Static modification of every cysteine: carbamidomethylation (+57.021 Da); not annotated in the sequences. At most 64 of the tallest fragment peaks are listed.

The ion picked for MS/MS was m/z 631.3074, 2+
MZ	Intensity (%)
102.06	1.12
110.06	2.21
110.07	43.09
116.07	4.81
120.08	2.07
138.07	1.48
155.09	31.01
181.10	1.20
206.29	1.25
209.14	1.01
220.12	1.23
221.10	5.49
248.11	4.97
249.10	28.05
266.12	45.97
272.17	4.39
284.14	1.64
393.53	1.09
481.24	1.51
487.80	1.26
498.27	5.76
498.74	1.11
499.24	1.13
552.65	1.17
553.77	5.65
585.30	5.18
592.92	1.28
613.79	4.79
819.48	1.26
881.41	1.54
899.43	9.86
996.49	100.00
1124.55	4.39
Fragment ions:
116.07	y1 +P
272.17	y2 +R
498.27	y4 +PE
585.30	y5 +S
899.43	y7 +WQ
996.49	y8 +P
498.74	y8^2
1124.55	y9 +Q
266.12	b2 +HQ
481.24	y4-17
553.77	y9-18^2
248.11	b2-18
249.10	b2-17
284.14	internal PW
102.06	imm E
110.07	imm H
Assignment: HQPWQSPERP (99%)
PTMs: none
Error: +0.2 ppm
Stretches of unproven order: W4-Q5, P7-E8

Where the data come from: Biological source: Homo sapiens. The data were collected using HCD fragmentation.